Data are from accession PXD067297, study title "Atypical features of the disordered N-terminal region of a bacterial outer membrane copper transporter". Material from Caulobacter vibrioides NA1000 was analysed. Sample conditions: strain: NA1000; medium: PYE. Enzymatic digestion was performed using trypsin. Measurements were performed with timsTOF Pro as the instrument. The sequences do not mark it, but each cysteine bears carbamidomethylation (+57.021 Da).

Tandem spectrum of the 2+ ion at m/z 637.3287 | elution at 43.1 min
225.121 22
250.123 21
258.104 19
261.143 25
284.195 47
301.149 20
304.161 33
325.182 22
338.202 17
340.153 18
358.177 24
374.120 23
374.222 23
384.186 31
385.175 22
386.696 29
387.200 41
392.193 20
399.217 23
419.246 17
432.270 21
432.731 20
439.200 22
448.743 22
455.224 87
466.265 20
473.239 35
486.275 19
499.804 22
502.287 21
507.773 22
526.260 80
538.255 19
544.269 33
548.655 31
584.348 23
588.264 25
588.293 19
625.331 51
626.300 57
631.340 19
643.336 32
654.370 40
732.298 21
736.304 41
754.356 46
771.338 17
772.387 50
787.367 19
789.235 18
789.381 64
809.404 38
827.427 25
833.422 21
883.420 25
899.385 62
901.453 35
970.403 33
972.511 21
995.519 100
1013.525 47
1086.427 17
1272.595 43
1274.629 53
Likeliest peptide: SVNTAAVEQILE (confidence 99%)
Monoisotopic mass: 1272.6561 Da; Matched intensity: 34%; Bonds covered: 7 of 11; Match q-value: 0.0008; Protein: 1-(5-phosphoribosyl)-5-[(5-phosphoribosylamino)methylideneamino] imidazole-4-carboxamide isomerase (hisA, Q9A230); Taxon: Caulobacter vibrioides; Neutral mass: 1272.643 Da; Specificity: one end was not made by the enzyme; Order taken from the database: S1-N3, T4-A5, L11-E12
Explained peaks:
m/z 261.143: y2
m/z 374.222: y3
m/z 502.287: y4
m/z 631.340: y5
m/z 301.149: b3
m/z 473.239: b5
m/z 544.269: b6
m/z 643.336: b7
m/z 772.387: b8
m/z 1013.525: b10
m/z 384.186: b4-H2O
m/z 385.175: b4-NH3
m/z 455.224: b5-H2O
m/z 526.260: b6-H2O
m/z 625.331: b7-H2O
m/z 883.420: b9-NH3
m/z 995.519: b10-H2O